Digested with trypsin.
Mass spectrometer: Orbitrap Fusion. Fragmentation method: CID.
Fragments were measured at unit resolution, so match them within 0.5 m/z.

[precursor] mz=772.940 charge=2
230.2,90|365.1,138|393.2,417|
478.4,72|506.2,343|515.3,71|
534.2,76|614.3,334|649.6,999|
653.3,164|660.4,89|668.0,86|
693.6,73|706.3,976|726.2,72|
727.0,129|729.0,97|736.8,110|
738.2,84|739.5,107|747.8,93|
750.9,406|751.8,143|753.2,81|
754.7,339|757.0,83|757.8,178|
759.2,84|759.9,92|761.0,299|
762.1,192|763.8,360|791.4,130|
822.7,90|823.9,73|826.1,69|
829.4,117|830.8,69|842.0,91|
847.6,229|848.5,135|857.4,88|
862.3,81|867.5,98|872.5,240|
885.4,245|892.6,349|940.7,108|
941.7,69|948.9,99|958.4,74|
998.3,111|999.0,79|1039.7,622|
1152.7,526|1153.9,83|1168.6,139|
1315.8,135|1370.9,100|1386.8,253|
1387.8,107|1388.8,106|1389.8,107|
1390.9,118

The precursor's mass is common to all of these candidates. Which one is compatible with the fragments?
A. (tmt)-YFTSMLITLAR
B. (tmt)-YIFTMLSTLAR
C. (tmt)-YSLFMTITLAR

B
Matches among the b and y ions: 3 for A, 12 for B and 3 for C.

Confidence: confident, 99%
Peak assignments: 1039.7 (y9) | 1152.7 (y10) | 393.2 (b1) | 763.8 (prec-18(2+)) | 892.6 (y8) | 506.2 (b2) | 885.4 (b5) | 653.3 (b3) | 1168.6 (b8-18) | 365.1 (a1) | 791.4 (y7) | 867.5 (b5-18) | 660.4 (y6) | 1153.9 (y10 iso1) | 478.4 (a2)